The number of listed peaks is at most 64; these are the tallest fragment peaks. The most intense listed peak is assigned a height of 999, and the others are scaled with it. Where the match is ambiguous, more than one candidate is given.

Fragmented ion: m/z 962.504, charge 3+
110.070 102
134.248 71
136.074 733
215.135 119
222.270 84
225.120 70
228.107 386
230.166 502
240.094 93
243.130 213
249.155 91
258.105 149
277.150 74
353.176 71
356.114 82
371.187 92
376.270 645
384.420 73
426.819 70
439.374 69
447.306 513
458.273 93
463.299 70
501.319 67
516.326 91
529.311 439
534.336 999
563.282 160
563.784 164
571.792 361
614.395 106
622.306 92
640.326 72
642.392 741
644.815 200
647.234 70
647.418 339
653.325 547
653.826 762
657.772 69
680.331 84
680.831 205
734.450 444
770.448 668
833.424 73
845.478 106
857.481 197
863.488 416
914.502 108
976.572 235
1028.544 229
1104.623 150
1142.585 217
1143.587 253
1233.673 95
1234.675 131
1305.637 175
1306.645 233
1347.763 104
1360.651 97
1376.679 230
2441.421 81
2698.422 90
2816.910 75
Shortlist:
1. [TMT6plex]-VEAIQSGNNYAYLEQLESLSAK[TMT6plex] 99%
Modifications: a TMT 6/10/11-plex tag on the N-terminus and a TMT 6/10/11-plex tag on K22
Monoisotopic mass: 2884.5224 Da
Backbone bonds with an ion: 19 of 21
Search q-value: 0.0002
Protein match: Lysine-specific demethylase 5A (Kdm5a, Q3UXZ9)
Position in protein: 1008-1029
Protein's organism: Mus musculus
Precursor neutral mass: 2884.490 Da
Residues the ladder does not order: V1-E2, Y12-L13
Peak labels:
- 136.074: Imm-Y
- 215.135: int. LE-CO
- 225.120: int. LE-H2O
- 230.166: intact tag
- 240.094: int. EQ-H2O
- 243.130: int. LE
- 249.155: int. YL-CO
- 258.105: int. EQ
- 277.150: int. YL
- 353.176: int. LEQ-H2O
- 371.187: int. LEQ
- 376.270: y1
- 447.306: y2
- 458.273: b2
- 501.319: a3
- 516.326: y3-H2O
- 529.311: b3
- 534.336: y3
- 614.395: a4
- 642.392: b4
- 647.418: y4
- 734.450: y5
- 770.448: b5
- 845.478: y6-H2O
- 857.481: b6
- 863.488: y6
- 914.502: b7
- 976.572: y7
- 1028.544: b8
- 1104.623: y8
- 1142.585: b9
- 1143.587: b9 13C
- 1233.673: y9
- 1234.675: y9 13C
- 1305.637: b10
- 1306.645: b10 13C
- 1376.679: b11

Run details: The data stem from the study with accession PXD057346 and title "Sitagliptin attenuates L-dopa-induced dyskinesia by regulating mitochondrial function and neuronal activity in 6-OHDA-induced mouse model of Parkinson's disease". Material from Mus musculus was analysed. Protease for the digest: trypsin. Recorded with HCD fragmentation (instrument: Orbitrap Exploris 240).